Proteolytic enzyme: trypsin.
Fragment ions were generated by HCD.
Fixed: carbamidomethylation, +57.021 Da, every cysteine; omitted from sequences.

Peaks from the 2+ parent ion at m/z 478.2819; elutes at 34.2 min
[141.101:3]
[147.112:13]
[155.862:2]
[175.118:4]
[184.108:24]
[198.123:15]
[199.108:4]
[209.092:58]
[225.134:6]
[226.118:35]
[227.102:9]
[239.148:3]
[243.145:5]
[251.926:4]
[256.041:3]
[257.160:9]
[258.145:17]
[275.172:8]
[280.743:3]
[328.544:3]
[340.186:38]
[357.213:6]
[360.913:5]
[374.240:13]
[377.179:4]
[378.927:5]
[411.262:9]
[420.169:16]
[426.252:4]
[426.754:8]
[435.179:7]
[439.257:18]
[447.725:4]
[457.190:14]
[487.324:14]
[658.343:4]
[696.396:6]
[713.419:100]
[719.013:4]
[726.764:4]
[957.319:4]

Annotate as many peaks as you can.
y1 +K 147.11
y2 +Q 275.17
y3 +V 374.24
y4 +L 487.32
y6 +PE 713.42
y6++ 357.21
b2 +NK 243.15
y2-H2O 257.16
y2-NH3 258.15
y6-NH3 696.40
b2-H2O 225.13
b2-NH3 226.12
internal PE-CO 199.11
internal PE-H2O 209.09
internal PE 227.10
internal PEL 340.19
internal PELV 439.26

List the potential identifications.
NKPELVQK
Assignment confidence: very strong, 99%
Alternatives: none in contention

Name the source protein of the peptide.
Thiamine pyrimidine synthase (B9G79_09005, A0A1Z3N893, Bdellovibrio bacteriovorus), residues 217 to 224.

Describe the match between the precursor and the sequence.
theoretical_mz=478.2822; error=-0.6 ppm.

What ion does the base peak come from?
Ion y6 is the peak at m/z 713.419: the last 6 residues (PELVQK), charge 1+.

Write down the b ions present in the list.
b2.